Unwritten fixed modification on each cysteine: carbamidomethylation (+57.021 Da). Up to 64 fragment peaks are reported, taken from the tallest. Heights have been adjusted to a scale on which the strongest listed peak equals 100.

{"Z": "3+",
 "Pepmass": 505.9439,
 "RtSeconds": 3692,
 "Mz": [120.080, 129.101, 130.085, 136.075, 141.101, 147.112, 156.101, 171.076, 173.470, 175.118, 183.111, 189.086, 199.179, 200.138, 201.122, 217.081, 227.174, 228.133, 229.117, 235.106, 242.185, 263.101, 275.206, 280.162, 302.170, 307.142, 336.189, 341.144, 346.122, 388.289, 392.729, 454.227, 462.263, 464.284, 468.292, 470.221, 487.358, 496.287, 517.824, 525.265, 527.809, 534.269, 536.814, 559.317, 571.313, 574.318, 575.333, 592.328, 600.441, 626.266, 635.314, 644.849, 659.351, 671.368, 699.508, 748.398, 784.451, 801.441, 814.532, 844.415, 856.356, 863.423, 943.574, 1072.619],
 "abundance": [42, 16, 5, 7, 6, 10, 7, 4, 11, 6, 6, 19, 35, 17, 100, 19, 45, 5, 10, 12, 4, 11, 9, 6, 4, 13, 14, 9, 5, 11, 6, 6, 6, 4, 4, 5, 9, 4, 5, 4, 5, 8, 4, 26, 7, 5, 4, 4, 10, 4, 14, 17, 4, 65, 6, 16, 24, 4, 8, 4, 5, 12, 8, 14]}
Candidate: NLFPDKEIPSSLR
Confidence: very high, 99%
Modified residues: none; Error: +0.4 ppm; Matched intensity: 18%; Backbone bonds with an ion: 7 of 12; Residues the ladder does not order: N1-L2, P4-K6, S10-L12
Annotation: 120.080 [immonium F] | 175.118 [y1+] | 200.138 [a2+] | 228.133 [b2+] | 280.162 [y5++] | 462.263 [y4+] | 470.221 [int(PDKE)] | 559.317 [y5+] | 571.313 [y10++] | 644.849 [y11++] | 801.441 [y7+] | 844.415 [b7+]
Looks chimeric with: FDLTNICK (2+, m/z 505.75): 147.112 [y1+] | 263.101 [b2+] | 307.142 [y2+] | 534.269 [y4+] | 635.314 [y5+] | 748.398 [y6+] | 863.423 [y7+]

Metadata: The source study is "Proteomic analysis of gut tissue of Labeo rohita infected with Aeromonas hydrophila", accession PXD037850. Species of origin: Labeo rohita. Proteomic comparison of intestine tissue of Labeo rohita (rohu) infected with Aeromonas hydrophila versus PBS-injected controls, sampled 48 hours after challenge. Label-free discovery proteomics on four pooled samples per group, with targeted SRM validation. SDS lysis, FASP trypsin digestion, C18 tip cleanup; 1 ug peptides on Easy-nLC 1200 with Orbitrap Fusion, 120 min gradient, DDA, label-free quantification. Digestion: trypsin. Precursors were fragmented using HCD; instrument: Orbitrap Fusion.